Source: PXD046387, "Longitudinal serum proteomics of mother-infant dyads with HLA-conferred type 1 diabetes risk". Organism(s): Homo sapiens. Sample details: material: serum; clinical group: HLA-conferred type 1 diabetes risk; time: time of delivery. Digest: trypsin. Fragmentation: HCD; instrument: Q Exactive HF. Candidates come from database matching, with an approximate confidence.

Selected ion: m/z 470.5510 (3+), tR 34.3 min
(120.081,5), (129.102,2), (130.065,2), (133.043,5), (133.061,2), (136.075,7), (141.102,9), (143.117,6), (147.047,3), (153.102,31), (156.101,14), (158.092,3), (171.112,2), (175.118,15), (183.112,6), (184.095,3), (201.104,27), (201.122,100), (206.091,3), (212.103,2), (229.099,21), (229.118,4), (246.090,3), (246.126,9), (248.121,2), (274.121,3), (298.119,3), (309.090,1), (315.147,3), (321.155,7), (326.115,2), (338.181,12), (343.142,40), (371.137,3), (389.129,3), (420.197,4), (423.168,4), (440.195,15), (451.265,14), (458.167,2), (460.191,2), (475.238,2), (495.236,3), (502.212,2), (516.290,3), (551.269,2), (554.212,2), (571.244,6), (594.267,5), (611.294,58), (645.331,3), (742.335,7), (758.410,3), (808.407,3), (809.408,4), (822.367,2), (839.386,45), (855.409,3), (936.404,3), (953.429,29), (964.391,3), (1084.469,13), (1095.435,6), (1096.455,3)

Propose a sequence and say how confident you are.
DIPMNPMC[+57.0215]IYR
P(correct): 0.99

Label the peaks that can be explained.
133.043 imm. C(cam), 136.075 imm. Y, 158.092 y1-NH3, 175.118 y1, 201.104 internal-PM-CO, 201.122 a2, 212.103 internal-NP, 229.099 internal-PM, 229.118 b2, 246.090 internal-MN, 246.126 internal-C[+57.0215]I-CO, 274.121 internal-C[+57.0215]I, 321.155 y2-NH3, 338.181 y2, 343.142 internal-PMN, 389.129 internal-PMC[+57.0215], 420.197 y6²⁺, 440.195 internal-PMNP, 451.265 y3, 502.212 internal-PMC[+57.0215]I, 594.267 y4-NH3, 611.294 y4, 742.335 y5, 822.367 y6-NH3, 839.386 y6, 936.404 y7-NH3, 953.429 y7, 1084.469 y8